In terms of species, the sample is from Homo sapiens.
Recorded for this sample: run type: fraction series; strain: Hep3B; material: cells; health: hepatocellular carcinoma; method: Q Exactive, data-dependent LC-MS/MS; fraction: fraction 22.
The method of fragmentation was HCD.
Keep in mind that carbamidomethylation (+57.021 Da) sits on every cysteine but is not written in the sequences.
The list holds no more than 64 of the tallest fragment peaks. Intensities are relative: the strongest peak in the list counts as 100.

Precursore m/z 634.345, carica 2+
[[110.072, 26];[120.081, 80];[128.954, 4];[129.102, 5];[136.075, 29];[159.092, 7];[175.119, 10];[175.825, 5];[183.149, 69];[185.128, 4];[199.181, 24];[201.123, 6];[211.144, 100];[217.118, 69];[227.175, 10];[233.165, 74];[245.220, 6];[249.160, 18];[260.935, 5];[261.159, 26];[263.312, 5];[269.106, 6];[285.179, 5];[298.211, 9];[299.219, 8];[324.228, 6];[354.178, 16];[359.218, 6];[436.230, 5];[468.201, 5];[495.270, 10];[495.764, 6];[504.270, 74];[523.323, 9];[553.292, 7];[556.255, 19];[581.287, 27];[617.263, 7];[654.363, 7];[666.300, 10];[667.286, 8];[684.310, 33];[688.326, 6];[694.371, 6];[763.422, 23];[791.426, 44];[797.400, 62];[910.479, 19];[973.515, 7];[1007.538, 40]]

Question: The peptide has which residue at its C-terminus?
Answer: T (threonine).

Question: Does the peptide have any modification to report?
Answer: No modifications to list.

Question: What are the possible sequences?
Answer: LFPLIQAMHPT 99%

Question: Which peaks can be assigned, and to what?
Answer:
* 217.12 = y2
* 354.18 = y3
* 556.26 = y5
* 684.31 = y6
* 797.40 = y7
* 910.48 = y8
* 1007.54 = y9
* 504.27 = y9++
* 261.16 = b2
* 666.30 = y6-H2O
* 667.29 = y6-NH3
* 495.27 = y9-H2O++
* 495.76 = y9-NH3++
* 233.17 = a2
* 183.15 = internal PL-CO
* 199.18 = internal LI-CO
* 211.14 = internal PL
* 227.18 = internal LI
* 269.11 = internal MH
* 324.23 = internal PLI
* 468.20 = internal QAMH
* 523.32 = internal PLIQA
* 654.36 = internal PLIQAM
* 110.07 = Imm-H
* 120.08 = Imm-F